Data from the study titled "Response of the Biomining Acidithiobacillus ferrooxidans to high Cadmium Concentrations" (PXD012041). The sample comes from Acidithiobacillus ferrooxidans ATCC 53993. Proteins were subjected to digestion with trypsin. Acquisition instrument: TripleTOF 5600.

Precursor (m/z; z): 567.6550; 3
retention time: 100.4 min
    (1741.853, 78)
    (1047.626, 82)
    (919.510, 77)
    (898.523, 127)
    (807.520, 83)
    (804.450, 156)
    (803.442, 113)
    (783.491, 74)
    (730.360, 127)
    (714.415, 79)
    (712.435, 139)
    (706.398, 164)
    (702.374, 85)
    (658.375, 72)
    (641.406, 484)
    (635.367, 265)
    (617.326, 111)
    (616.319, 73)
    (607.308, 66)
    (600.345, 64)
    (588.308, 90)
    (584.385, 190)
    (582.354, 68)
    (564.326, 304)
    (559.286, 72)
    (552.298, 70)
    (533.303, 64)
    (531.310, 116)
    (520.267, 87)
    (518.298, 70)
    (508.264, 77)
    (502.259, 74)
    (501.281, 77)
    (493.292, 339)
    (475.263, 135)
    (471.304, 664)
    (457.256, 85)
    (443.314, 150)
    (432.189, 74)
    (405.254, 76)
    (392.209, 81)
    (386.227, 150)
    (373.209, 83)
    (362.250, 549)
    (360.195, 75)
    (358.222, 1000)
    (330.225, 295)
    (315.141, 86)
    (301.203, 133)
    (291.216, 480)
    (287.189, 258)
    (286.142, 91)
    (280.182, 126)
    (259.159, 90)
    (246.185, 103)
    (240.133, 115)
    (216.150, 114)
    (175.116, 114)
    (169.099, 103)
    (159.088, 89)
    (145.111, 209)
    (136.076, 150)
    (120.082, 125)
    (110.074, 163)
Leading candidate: [iTRAQ4plex]-AAAILGAADPAAAMAK[iTRAQ4plex] (confident)
Mods: an iTRAQ 4-plex tag on the N-terminus and an iTRAQ 4-plex tag on K16; Calculated monoisotopic mass: 1699.9535 Da; Precursor mass error: -6.0 ppm; Matched intensity: 56%; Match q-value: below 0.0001; Protein match: Thiol:disulfide interchange protein DsbG (DN052_00115, A0A2W1KQH2); Protein positions: 185-200; Residues the ladder does not order: none
Peak labels: b(1) at 216.150 | int PAA at 240.133 | b(2) at 287.189 | y(1) at 291.216 | a(3) at 330.225 | b(3) at 358.222 | y(2) at 362.250 | b(4) at 471.304 | y(3) at 493.292 | y(11)^2+ at 559.286 | y(4) at 564.326 | b(5) at 584.385 | y(5) at 635.367 | b(6) at 641.406 | y(6) at 706.398 | b(7) at 712.435 | b(8) at 783.491 | y(7) at 803.442 | b(9) at 898.523